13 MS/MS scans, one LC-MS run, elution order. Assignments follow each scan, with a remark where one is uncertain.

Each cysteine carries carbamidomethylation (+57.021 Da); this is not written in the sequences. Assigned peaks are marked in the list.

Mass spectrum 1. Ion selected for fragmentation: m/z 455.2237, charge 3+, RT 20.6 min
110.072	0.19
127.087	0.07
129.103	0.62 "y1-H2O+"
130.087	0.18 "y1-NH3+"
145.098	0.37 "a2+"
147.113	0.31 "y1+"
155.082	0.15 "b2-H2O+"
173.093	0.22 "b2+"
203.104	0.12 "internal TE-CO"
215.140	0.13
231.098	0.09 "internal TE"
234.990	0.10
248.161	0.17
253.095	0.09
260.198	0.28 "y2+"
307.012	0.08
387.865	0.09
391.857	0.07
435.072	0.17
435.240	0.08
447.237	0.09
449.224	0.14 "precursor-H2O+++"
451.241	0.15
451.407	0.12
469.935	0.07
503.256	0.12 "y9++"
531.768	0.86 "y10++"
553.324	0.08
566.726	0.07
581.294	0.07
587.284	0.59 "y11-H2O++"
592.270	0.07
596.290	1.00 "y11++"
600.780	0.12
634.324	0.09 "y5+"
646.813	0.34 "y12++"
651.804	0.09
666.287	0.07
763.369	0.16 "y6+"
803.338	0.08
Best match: ATEGGGKEMNEIK (almost certain)
PTMs: none
Calculated mass: 1362.6449 Da
Precursor error: +3.2 ppm
Bond coverage: 8 of 12
Order not shown by the fragments: G5-K7, M9-E11

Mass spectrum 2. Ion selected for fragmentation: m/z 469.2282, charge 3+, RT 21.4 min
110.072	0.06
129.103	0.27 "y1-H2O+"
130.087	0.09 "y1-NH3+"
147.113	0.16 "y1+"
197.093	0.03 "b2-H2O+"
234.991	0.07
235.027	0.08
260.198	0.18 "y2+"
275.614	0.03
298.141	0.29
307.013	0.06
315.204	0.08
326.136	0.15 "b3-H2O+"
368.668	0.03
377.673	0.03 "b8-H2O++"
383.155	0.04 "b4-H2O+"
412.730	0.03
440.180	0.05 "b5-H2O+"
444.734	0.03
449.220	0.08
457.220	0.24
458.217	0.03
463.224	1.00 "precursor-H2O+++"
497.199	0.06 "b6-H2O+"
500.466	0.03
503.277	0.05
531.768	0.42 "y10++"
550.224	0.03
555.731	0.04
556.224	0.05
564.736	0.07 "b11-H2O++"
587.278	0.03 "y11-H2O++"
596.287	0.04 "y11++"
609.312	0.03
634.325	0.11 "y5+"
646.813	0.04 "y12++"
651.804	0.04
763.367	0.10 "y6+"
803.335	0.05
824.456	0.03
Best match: [Acetyl]-ATEGGGKEMNEIK (almost certain)
PTMs: acetylation on the N-terminus
Calculated mass: 1404.6555 Da
Precursor error: +5.2 ppm
Bond coverage: 7 of 12
Order not shown by the fragments: G4-K7, M9-E11

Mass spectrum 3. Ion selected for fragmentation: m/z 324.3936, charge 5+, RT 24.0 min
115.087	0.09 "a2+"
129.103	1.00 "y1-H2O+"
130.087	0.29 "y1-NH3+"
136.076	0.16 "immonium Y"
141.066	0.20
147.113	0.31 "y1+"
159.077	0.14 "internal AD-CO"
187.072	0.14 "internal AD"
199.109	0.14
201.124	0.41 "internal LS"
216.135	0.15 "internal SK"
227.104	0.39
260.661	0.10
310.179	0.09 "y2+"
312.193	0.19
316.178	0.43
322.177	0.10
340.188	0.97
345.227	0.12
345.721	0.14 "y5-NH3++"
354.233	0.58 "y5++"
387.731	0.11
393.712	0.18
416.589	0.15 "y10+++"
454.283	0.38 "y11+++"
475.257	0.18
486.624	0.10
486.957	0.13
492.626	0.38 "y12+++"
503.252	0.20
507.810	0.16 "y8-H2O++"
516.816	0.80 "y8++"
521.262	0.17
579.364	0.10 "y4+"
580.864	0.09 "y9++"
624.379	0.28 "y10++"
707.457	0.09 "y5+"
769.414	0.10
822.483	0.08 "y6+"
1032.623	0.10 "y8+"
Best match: AADLSKPIDKRIYK (almost certain)
PTMs: none
Calculated mass: 1616.9250 Da
Precursor error: +4.1 ppm
Bond coverage: 10 of 13
Order not shown by the fragments: P7-I8, R11-I12

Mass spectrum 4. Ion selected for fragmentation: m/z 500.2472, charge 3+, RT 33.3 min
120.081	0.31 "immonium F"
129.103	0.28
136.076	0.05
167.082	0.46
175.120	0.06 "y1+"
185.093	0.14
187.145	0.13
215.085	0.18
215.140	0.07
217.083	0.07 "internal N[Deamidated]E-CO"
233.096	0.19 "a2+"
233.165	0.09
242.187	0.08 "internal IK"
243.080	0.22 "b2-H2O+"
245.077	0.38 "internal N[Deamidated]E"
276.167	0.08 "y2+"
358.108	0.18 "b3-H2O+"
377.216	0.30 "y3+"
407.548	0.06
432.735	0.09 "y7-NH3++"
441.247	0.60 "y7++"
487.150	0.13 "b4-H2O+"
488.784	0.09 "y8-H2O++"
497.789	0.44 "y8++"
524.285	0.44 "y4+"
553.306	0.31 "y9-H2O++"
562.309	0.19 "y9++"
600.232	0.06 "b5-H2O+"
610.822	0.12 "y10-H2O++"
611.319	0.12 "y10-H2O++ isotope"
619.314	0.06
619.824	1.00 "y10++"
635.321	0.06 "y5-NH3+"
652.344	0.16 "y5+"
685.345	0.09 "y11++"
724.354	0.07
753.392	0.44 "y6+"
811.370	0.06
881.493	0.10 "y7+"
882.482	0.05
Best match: EMN[Deamidated]EIKTQFTTR (almost certain)
PTMs: deamidation on N3
Calculated mass: 1497.7133 Da
Precursor error: +4.3 ppm
Bond coverage: 11 of 11
Order not shown by the fragments: none

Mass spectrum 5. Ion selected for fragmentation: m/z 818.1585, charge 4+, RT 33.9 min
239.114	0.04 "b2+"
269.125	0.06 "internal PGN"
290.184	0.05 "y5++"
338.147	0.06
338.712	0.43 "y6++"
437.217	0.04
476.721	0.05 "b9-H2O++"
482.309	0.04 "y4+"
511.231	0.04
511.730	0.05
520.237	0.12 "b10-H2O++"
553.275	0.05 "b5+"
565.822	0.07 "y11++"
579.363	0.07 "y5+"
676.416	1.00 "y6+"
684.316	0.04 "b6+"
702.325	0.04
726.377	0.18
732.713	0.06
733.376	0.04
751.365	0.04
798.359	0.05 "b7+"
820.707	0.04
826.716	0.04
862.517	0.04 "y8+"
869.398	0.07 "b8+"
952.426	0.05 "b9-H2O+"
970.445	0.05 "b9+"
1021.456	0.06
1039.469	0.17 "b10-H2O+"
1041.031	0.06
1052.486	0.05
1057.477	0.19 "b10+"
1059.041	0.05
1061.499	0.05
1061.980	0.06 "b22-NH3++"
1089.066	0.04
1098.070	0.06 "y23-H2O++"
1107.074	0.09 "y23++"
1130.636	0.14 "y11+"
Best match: THTNVMNATSPPAGSNGNSVTTPGNSVPPPLPR (highly likely)
PTMs: none
Calculated mass: 3268.5895 Da
Precursor error: +4.7 ppm
Bond coverage: 12 of 32
Order not shown by the fragments: T1-H2, T3-V5, P11-T22, P23-N25, S26-V27, P30-R33

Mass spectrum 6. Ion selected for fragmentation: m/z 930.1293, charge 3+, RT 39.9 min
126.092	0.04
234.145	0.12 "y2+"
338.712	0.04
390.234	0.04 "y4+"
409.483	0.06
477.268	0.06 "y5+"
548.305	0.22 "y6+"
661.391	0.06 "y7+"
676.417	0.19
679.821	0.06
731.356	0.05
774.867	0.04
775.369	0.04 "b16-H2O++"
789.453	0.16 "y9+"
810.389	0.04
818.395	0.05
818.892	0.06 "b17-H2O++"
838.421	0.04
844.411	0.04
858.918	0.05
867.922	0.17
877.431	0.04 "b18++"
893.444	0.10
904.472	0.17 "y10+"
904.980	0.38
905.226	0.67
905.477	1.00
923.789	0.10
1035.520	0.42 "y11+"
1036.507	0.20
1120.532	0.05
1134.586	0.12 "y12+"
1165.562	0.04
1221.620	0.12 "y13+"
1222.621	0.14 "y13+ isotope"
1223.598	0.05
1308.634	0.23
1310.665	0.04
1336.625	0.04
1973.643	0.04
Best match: [Carbamyl]-SNSLPHSAVSNAGSKSSVMDGAIASGVSK (about even) / SNSLPHSAVSNAGSK[Carbamyl]SSVMDGAIASGVSK (less likely)
Too few site-determining ions to place the modification firmly.

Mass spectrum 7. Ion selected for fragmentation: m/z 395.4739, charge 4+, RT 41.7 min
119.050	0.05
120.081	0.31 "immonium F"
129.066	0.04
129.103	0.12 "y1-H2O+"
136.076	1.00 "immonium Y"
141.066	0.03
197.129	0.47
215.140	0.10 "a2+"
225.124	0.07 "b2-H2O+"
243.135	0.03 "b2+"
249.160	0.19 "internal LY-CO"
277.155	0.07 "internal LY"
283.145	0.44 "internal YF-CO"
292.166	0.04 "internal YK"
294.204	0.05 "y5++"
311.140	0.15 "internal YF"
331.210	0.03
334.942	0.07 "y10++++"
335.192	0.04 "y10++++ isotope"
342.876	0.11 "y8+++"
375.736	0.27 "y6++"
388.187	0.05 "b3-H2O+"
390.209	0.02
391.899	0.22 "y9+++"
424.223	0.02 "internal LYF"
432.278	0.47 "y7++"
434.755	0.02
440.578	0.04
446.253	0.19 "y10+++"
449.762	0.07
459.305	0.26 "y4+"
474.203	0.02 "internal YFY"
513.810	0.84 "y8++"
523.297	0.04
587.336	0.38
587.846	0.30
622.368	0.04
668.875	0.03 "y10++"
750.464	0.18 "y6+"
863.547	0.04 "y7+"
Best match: ELYFYIYKGVRK (almost certain)
PTMs: none
Calculated mass: 1577.8606 Da
Precursor error: +3.7 ppm
Bond coverage: 7 of 11
Order not shown by the fragments: E1-L2, G9-K12

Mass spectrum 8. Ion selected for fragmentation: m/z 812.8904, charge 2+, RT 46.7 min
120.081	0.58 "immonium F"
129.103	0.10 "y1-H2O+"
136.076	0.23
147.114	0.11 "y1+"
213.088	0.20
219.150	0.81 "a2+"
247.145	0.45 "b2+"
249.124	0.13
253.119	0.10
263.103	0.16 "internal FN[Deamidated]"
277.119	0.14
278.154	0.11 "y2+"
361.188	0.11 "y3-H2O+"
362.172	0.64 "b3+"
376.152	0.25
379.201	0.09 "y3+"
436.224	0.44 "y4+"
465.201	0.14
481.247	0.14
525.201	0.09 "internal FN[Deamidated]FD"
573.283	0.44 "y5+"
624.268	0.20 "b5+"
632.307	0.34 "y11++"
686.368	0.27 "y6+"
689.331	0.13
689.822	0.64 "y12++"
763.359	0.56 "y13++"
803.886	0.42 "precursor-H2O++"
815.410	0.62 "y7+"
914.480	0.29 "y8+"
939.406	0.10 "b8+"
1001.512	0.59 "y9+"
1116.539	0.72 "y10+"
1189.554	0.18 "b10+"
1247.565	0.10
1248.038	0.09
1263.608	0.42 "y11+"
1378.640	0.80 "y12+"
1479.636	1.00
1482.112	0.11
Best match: VFN[Deamidated]FDSVELHGTMK (almost certain)
PTMs: deamidation on N3
Calculated mass: 1623.7603 Da
Precursor error: +3.7 ppm
Bond coverage: 13 of 13
Order not shown by the fragments: none

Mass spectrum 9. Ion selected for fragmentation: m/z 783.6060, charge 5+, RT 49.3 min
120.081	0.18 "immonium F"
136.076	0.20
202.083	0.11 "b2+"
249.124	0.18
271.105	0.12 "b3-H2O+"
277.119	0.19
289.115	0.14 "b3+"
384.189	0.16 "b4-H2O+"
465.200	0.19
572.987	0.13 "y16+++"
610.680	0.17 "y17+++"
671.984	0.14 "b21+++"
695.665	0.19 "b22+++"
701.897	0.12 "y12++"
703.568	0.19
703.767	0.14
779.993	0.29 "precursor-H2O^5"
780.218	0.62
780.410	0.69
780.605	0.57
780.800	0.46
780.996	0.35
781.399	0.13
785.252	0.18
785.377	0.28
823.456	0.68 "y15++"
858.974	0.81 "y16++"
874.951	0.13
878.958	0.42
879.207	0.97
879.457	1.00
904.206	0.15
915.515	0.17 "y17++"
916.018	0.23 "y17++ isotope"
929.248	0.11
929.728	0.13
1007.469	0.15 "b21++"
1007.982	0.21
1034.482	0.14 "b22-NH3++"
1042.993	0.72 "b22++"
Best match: SNSLPHSAVSNAGSKSSVMDGAIASGVSKFATLSLHDRK (about even)

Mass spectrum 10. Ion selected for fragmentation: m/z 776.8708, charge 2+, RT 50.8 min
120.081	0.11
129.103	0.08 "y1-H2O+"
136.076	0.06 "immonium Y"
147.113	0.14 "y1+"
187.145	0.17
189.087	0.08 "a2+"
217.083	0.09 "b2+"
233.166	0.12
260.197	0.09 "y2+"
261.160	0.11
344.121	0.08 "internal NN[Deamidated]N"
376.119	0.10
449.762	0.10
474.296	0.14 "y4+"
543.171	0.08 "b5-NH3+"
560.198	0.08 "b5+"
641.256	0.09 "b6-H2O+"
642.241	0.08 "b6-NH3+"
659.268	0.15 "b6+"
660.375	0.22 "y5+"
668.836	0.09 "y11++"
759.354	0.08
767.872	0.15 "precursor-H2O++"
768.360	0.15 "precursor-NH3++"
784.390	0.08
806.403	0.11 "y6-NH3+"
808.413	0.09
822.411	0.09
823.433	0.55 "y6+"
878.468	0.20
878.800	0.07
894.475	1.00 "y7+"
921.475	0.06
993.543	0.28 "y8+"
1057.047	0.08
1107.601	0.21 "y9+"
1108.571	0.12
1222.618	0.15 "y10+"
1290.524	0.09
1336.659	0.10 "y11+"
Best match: DTNN[Deamidated]NVAYWDVLK (about even) / DTNNN[Deamidated]VAYWDVLK (about even) / DTN[Deamidated]NNVAYWDVLK (less likely)
Too few site-determining ions to place the modification firmly.

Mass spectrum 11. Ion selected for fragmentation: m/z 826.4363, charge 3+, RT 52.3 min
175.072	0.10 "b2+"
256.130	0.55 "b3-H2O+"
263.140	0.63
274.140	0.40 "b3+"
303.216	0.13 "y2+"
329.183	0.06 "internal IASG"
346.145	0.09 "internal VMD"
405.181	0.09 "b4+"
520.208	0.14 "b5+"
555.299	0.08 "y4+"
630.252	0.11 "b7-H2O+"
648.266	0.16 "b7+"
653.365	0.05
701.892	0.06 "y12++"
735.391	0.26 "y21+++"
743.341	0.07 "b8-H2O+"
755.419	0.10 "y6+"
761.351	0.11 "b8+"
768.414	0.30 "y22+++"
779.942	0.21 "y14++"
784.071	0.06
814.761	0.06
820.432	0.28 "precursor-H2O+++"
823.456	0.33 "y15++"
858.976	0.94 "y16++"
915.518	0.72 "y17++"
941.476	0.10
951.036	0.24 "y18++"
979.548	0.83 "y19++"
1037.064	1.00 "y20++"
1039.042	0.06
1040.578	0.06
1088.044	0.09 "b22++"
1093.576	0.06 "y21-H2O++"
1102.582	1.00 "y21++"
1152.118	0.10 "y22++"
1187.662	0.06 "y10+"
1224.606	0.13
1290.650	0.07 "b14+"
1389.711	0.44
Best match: SSVMDGAIASGVSKFATLSLHDRK (almost certain)
PTMs: none
Calculated mass: 2476.2744 Da
Precursor error: +5.1 ppm
Bond coverage: 14 of 23
Order not shown by the fragments: G11-V12, S13-K14, F15-L18, S19-L20, H21-D22, R23-K24

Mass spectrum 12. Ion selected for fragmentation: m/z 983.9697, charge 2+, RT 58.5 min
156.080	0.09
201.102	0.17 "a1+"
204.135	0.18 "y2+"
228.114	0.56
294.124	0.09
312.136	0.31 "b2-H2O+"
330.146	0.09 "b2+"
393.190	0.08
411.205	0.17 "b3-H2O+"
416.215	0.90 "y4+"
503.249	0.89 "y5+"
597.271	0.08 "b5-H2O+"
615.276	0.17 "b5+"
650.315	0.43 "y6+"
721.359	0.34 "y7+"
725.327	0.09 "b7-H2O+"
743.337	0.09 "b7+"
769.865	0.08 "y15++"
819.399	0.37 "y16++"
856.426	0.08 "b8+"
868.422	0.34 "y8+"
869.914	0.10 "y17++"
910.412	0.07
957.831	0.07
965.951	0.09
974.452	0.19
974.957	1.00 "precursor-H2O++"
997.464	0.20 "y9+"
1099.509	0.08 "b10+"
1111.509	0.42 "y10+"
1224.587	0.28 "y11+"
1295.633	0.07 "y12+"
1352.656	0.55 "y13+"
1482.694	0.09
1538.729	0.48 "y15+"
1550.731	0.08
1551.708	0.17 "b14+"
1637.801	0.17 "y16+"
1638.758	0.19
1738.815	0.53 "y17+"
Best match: [Acetyl]-WTVGEGALNEFAFSPDGK (almost certain)
PTMs: acetylation on the N-terminus
Calculated mass: 1965.9109 Da
Precursor error: +7.1 ppm
Bond coverage: 14 of 17
Order not shown by the fragments: G4-E5, P15-D16, G17-K18

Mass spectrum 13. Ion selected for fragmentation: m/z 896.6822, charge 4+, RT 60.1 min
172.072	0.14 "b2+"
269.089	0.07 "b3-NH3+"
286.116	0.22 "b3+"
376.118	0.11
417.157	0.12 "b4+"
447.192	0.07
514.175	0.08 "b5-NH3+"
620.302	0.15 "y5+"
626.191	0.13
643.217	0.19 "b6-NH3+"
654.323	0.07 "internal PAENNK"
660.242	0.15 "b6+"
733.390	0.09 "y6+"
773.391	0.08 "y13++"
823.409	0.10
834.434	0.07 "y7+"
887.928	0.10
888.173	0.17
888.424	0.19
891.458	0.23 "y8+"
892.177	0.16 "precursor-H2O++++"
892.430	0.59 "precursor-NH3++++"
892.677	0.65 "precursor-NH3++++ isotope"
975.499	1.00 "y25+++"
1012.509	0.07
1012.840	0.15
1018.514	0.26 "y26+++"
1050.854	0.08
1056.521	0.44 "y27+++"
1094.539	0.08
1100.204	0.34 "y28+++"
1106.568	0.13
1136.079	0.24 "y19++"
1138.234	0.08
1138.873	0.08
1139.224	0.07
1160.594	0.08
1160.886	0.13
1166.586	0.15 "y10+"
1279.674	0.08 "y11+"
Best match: NGNMNEPAENNKPELTWVHEIFQGTLTNETR (highly likely)
PTMs: none
Calculated mass: 3582.6798 Da
Precursor error: +5.6 ppm
Bond coverage: 13 of 30
Order not shown by the fragments: N1-G2, P7-K12, P13-V18, H19-E20, F22-Q23, T27-R31

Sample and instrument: Derived from Homo sapiens. For digestion, trypsin was used. These are HCD spectra.